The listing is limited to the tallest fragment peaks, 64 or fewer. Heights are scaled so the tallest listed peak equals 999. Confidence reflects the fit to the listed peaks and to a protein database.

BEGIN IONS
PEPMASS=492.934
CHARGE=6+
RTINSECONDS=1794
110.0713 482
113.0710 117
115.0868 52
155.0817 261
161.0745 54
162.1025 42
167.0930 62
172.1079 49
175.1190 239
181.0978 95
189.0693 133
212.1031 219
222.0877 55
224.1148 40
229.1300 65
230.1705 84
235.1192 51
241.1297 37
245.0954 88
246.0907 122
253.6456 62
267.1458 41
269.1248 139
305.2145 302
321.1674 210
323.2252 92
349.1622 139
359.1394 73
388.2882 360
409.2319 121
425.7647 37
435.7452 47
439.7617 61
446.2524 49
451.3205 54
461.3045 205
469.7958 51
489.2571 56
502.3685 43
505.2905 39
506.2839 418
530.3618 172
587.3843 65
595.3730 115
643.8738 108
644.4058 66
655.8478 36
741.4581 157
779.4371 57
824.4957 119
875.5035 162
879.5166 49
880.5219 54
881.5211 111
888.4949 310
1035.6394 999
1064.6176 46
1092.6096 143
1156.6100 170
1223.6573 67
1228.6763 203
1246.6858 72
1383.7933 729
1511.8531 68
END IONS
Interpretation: MP(+15.99)GGPK(+304.21)PGGGPGMGAPGGHPK(+304.21)PPHR
ID confidence: 0.65
Also possible: M(+15.99)PGGPK(+304.21)PGGGPGMGAPGGHPK(+304.21)PPHR 0.30
Source protein: Splicing factor proline and glutamine rich (Sfpq, A0ABZ3NND6) | Taxon: Rattus norvegicus | Neutral mass: 2951.560 Da
Fragment matches, assuming the first:
  110.07 imm(H)
  155.08 internal-GP
  161.07 internal-GM-CO
  175.12 y1
  189.07 internal-GM
  212.10 internal-GGP
  235.12 internal-HP
  245.10 b2
  246.09 internal-GMG
  253.65 y4(2+)
  269.12 internal-PGGG
  305.21 cleaved tag
  349.16 internal-PGGH
  359.14 b4
  409.23 y3
  435.75 b6-H2O(2+)
  469.80 y5(2+)
  489.26 y4-NH3
  502.37 internal-PK(+304.21)-CO
  506.28 y4
  530.36 internal-PK(+304.21)
  587.38 internal-GPK(+304.21)
  643.87 y9(2+)
  644.41 internal-GGPK(+304.21)
  655.85 b12(2+)
  741.46 internal-PK(+304.21)PGG
  888.49 b6
  1035.64 y6
  1156.61 b10
  1383.79 y10
  1511.85 y12

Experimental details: Sample origin: Rattus norvegicus. Conditions of this sample: material: hippocampus; time: young adult (8 weeks old at start); tmt mix: ethanol gavage and water gavage rats; fraction: 6. The digest was prepared with trypsin. The instrument in this experiment was Q Exactive HF.